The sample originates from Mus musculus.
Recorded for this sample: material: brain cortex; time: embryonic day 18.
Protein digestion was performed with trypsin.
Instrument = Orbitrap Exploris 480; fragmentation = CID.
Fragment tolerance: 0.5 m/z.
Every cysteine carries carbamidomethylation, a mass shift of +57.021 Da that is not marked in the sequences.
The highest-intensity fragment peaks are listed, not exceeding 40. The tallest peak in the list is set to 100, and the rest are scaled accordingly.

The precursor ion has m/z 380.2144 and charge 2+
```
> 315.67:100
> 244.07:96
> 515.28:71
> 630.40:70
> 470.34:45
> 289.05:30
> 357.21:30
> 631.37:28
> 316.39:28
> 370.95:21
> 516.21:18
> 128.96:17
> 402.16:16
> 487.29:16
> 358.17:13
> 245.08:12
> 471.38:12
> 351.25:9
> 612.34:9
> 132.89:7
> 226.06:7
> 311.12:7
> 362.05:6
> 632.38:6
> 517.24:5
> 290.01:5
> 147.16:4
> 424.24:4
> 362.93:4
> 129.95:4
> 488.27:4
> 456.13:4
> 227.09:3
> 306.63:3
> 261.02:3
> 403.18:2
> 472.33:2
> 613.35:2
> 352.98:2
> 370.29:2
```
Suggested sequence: M[Oxidation]PGTLPK (0.95)
Formula: C33H58N8O10S
Precursor error: +19.2 ppm
Share of listed intensity explained: 32%
Bond coverage: 5 of 6
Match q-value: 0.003
From protein: Ribosomal protein S6 kinase, polypeptide 2 (Rps6kb2, E9PUN3)
Organism: Mus musculus
Precursor neutral mass: 758.414 Da
Residues whose order the peaks leave open: G3-T4
Fragment annotation: 147.16 (y1); 226.06 (y2-H2O); 244.07 (y2); 245.08 (b2); 306.63 (y6++); 357.21 (y3); 403.18 (b4); 515.28 (y5); 612.34 (y6)